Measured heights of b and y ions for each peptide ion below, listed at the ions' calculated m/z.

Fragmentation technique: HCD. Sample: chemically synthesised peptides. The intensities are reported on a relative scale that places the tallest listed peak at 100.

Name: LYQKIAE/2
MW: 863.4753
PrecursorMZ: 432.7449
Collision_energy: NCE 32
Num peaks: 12
148.0604 70 y1
219.0975 37 y2
277.1547 29 b2
332.1816 10 y3
376.2029 13 y6++
405.2133 14 b3
460.2766 91 y4
533.3082 100 b4
588.3351 89 y5
646.3923 12 b5
717.4294 7 b6
751.3985 51 y6

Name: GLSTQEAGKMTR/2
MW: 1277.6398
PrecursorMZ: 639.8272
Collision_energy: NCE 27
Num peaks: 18
171.1128 26 b2
175.1190 11 y1
258.1448 16 b3
276.1666 7 y2
407.2071 18 y3
460.7346 11 y8++
511.2584 39 y9++
554.7744 100 y10++
592.3235 34 y5
611.3165 14 y11++
616.2937 11 b6
663.3607 52 y6
792.4033 47 y7
920.4619 40 y8
1003.4877 6 b10
1021.5095 16 y9
1104.5354 6 b11
1108.5415 26 y10

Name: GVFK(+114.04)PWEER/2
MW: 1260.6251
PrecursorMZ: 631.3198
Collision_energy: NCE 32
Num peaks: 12
157.0972 2 b2
175.1190 5 y1
304.1616 9 y2
358.6718 1 y5++
433.2041 1 y3
479.7407 5 y6++
546.3035 6 b4
553.2749 5 y7++
619.2834 3 y4
716.3362 100 y5
958.4781 11 b7
1105.5425 10 y7